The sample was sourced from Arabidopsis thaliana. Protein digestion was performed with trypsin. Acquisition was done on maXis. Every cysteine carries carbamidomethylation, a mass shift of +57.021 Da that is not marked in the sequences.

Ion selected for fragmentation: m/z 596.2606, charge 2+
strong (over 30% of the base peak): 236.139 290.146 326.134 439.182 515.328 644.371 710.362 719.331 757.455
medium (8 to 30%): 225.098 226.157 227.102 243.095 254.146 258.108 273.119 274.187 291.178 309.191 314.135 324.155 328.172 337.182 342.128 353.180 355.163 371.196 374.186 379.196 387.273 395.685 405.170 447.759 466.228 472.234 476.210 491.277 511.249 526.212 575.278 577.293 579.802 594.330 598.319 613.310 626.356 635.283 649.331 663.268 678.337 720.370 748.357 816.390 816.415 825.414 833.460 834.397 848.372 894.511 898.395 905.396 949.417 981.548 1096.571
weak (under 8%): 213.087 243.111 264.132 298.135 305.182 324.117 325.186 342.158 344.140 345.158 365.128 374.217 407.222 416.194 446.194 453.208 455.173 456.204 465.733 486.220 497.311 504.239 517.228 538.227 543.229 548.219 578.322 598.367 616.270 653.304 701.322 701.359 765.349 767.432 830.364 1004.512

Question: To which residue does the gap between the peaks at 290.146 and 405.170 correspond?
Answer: The two peaks differ by 115.024; this matches aspartate (D), residue mass 115.027.

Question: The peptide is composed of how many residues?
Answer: Number of residues: 11.

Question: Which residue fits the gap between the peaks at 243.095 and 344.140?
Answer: The gap amounts to 101.045; the matching residue is threonine (T) at residue mass 101.048.

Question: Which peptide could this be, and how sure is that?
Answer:
* (ac)-AETEGSVADDR - 99%

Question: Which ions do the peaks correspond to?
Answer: 243.095 b2 | 273.119 y2-17 | 290.146 y2 | 326.134 b3-18 | 344.140 b3 | 405.170 y3 | 455.173 b4-18 | 476.210 y4 | 575.278 y5 | 701.322 y7-18 | 719.331 y7 | 830.364 y8-18 | 848.372 y8 | 949.417 y9
Likely also present: STGNLAACIASK [z=2] - 305.182 y3 | 649.331 y6 | 720.370 y7 | 1004.512 y10